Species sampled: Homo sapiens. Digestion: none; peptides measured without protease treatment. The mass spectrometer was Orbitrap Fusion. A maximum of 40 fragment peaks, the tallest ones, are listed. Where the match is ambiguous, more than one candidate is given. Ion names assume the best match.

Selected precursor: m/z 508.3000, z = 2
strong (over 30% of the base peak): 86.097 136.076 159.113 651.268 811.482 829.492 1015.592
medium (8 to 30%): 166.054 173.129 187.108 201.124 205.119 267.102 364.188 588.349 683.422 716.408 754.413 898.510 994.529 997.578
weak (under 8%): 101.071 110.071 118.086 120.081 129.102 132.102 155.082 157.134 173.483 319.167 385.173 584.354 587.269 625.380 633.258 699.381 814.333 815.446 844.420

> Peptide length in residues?
Peptide length = 9 residues.

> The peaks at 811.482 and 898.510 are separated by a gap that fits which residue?
It works out to 87.028, which fits serine (S) (residue mass 87.032).

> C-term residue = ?
Valine (V).

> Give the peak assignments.
| m/z | ion |
|---|---|
| 118.086 | y1 +V |
| 205.119 | y2 +S |
| 588.349 | y5 +RVQ |
| 716.408 | y6 +Q |
| 829.492 | y7 +L |
| 187.108 | b2 +SV |
| 584.354 | b5 +LQR |
| 683.422 | b6 +V |
| 811.482 | b7 +Q |
| 898.510 | b8 +S |
| 699.381 | y6-NH3 |
| 159.113 | a2 |
| 1015.592 | prec |
| 86.097 | Imm-L/I |
| 101.071 | Imm-Q |

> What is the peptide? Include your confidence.
SVLQRVQSV (99%)